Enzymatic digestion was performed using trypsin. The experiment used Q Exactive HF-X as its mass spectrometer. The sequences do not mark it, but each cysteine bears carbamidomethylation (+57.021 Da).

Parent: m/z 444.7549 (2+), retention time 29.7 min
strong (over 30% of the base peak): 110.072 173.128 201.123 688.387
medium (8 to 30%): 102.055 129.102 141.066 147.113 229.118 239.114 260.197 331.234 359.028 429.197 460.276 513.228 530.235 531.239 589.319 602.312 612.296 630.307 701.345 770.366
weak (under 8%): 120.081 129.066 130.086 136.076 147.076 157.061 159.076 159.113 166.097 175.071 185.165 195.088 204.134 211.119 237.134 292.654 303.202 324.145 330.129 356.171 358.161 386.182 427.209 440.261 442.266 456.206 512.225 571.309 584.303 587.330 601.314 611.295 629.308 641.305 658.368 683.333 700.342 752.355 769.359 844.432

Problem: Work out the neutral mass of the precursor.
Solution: 887.495 Da, from (m/z − 1.00728) × 2.

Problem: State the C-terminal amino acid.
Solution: The residue is lysine (K).

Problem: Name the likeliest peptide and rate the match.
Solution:
- SLVEEALK (prob. 99%)

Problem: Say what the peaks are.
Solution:
* 102.055 = immonium E
* 129.102 = y1-18
* 130.086 = y1-17
* 147.113 = y1
* 173.128 = a2
* 201.123 = b2
* 229.118 = int VE
* 260.197 = y2
* 330.129 = int EEA
* 331.234 = y3
* 358.161 = int VEE
* 429.197 = int VEEA
* 442.266 = y4-18
* 460.276 = y4
* 571.309 = y5-18
* 589.319 = y5
* 629.308 = b6
* 688.387 = y6